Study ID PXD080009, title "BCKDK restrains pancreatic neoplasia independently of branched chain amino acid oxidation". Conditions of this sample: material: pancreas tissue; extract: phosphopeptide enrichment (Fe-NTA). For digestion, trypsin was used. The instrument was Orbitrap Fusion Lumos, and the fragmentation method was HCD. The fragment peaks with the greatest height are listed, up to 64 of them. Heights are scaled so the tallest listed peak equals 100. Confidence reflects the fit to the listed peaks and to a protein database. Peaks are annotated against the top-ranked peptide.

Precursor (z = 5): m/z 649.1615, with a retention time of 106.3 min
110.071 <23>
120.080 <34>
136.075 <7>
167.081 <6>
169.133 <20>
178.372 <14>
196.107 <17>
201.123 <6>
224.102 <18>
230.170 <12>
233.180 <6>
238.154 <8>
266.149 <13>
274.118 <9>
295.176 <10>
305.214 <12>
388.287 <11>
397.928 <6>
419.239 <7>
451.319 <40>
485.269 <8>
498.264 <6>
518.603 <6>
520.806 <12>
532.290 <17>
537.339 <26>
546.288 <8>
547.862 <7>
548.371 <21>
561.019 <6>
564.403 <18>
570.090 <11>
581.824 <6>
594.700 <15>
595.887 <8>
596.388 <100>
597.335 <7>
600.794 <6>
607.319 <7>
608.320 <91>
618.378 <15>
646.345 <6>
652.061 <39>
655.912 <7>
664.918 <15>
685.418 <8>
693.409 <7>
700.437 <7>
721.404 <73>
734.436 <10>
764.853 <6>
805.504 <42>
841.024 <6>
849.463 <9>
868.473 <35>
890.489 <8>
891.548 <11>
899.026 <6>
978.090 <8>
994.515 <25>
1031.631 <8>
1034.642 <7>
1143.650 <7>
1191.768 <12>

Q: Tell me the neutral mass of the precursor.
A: Computed: 3240.771 Da. Method: (m/z − 1.00728) × 5.

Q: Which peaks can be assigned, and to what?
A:
* 110.071 = immonium H
* 120.080 = immonium F
* 201.123 = internal-VT
* 305.214 = intact tag
* 397.928 = y5^3+
* 419.239 = internal-PLAH
* 451.319 = y1
* 537.339 = y9^3+
* 547.862 = y4^2+
* 548.371 = y2
* 561.019 = y10^3+
* 594.700 = y11^3+
* 596.388 = y5^2+
* 608.320 = b3
* 618.378 = y12^3+
* 652.061 = y13^3+
* 664.918 = y6^2+
* 693.409 = a4
* 700.437 = y7^2+
* 721.404 = b4
* 805.504 = y9^2+
* 841.024 = y10^2+
* 868.473 = b5
* 891.548 = y11^2+
* 994.515 = b7-98
* 1191.768 = y5

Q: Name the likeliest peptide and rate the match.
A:
* (+304.21)-TSDIFGS(+79.97)PVTATAPLAHPNK(+304.21)PK(+304.21) (99%)

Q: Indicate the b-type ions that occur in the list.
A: b3, b4 and b5.

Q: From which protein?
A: Jupiter microtubule associated homolog 2 (Jpt2, Q6PGH2), residues 91 to 112.

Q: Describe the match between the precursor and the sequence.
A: Theoretical m/z = 649.1619, thus error = -0.6 ppm.

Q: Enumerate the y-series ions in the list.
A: y1, y2, y4, y5, y6, y7, y9, y10, y11, y12 and y13.